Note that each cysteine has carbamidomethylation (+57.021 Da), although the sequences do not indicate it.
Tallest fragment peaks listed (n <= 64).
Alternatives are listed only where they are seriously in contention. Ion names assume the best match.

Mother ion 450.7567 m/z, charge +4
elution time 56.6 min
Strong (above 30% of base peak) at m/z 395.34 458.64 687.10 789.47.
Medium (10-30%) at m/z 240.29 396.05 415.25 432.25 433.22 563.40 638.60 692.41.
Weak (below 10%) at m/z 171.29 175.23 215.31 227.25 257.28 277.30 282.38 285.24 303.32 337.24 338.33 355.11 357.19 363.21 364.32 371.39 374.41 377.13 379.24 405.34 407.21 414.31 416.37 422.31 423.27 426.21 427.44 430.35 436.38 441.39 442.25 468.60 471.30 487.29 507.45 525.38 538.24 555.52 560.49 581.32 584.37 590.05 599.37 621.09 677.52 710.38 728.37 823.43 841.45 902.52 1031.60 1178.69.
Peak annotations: y1 +R at 175.23; y2 +K at 303.32; y4 +FI at 563.40; y5 +E at 692.41; y6 +P at 789.47; y6^2 at 395.34; y7 +L at 902.52; y8 +E at 1031.60; y9 +F at 1178.69; y9^2 at 590.05; y10^2 +P at 638.60; y10^3 at 426.21; y11^2 +P at 687.10; y11^3 at 458.64; b2 +GI at 171.29; b5 +EKP at 525.38; y2-18 at 285.24
Best hit: GIEKPPFELPEFIKR
ID confidence: 99%
Mods: none; Molecular formula: C86H134N20O22; Monoisotopic mass: 1798.9982 Da; Matched intensity: 51%; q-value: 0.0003; From protein: Splicing factor 3B subunit 2 isoform X1 (SF3B2, A0ABM5F3N9); Residues: 489-503; Organism: Pogona vitticeps; Precursor neutral mass: 1798.998 Da

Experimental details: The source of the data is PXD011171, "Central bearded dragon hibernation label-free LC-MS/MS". Sample: Pogona vitticeps. Protease: trypsin. The mass spectrometer was Orbitrap Fusion Lumos. Fragment masses are of low resolution, good to about 0.5 m/z.